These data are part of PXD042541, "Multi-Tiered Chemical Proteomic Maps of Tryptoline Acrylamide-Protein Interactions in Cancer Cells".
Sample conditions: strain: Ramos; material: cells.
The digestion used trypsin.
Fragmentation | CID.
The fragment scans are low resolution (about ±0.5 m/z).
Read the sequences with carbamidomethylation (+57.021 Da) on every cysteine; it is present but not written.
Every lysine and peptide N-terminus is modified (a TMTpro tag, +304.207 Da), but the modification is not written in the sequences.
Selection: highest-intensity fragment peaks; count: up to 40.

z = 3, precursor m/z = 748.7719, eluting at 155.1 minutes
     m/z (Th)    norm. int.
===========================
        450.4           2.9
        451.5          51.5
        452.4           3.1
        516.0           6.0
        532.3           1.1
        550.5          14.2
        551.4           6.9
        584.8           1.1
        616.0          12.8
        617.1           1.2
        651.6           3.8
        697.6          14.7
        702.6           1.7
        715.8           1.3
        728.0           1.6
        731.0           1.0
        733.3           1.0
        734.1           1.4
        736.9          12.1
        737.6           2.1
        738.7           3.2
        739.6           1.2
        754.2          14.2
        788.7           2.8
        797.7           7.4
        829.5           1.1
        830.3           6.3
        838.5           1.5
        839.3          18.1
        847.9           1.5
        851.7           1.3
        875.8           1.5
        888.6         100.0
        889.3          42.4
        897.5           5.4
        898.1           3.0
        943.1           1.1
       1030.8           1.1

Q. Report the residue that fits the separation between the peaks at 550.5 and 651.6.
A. A gap of 101.1 fits threonine (T), residue mass 101.0.

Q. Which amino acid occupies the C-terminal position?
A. K, lysine.

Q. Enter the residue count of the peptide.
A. The peptide is 15 residues long.

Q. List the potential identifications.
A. AEIDILAAEYISTVK
Estimated confidence: 99%

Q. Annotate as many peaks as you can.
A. 451.5 y1 | 452.4 y1 13C | 516.0 b7(2+) | 550.5 y2 | 616.0 b9(2+) | 651.6 y3 | 697.6 b10(2+) | 738.7 y4 | 739.6 y4 13C | 754.2 b11(2+) | 788.7 b12-H2O(2+) | 797.7 b12(2+) | 839.3 b13-H2O(2+) | 888.6 b14-H2O(2+) | 897.5 b14(2+)

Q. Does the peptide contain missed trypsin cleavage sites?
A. No site was missed.

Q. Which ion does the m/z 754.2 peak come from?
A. The ion at m/z 754.2 is b11(2+), corresponding to the first 11 residues (AEIDILAAEYI), charge 2+.

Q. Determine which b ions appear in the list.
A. b7, b9, b10, b11, b12 and b14.